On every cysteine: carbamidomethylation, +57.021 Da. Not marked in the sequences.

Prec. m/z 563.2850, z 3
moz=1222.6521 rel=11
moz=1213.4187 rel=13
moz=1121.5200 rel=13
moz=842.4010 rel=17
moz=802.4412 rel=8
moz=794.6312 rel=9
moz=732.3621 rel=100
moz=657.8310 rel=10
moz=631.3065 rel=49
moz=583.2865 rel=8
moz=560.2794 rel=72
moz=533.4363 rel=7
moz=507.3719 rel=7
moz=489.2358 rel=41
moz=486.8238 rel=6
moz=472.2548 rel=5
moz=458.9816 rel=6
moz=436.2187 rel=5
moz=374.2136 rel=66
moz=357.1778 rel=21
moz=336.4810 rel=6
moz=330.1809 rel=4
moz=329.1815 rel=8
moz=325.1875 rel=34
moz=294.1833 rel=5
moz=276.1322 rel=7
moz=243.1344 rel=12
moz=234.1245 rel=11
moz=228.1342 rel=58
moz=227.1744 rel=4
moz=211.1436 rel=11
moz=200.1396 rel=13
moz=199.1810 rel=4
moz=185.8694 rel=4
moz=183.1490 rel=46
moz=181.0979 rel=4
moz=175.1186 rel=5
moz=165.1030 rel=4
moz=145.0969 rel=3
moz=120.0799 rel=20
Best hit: GGLEPINFQTAADQAR
How sure: 99%
Modifications: none | Formula: C72H114N22O25 | Calculated mass: 1686.8325 Da | Error: +0.4 ppm | Matched intensity: 83% | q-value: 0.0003 | Protein match: Ovalbumin (SERPINB14, P01012) | Position in protein: 128-143 | Species: Gallus gallus
Interpreted peaks: 120.0799 [imm F] | 175.1186 [y1] | 183.1490 [int(PI-CO)] | 200.1396 [a3] | 211.1436 [int(PI)] | 228.1342 [b3] | 243.1344 [int(LE)] | 276.1322 [int(FQ)] | 325.1875 [int(PIN)] | 329.1815 [a4] | 357.1778 [b4] | 374.2136 [y3] | 436.2187 [b5-H2O] | 472.2548 [int(PINF)] | 489.2358 [y4] | 560.2794 [y5] | 631.3065 [y6] | 657.8310 [y12-NH3²⁺] | 732.3621 [y7] | 842.4010 [y8-H2O] | 1121.5200 [y10]

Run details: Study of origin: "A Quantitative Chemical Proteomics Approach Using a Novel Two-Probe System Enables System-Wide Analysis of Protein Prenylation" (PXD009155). Species listed for the study: Homo sapiens and Mus musculus. The enzyme used for digestion was trypsin. Data acquired on Q Exactive.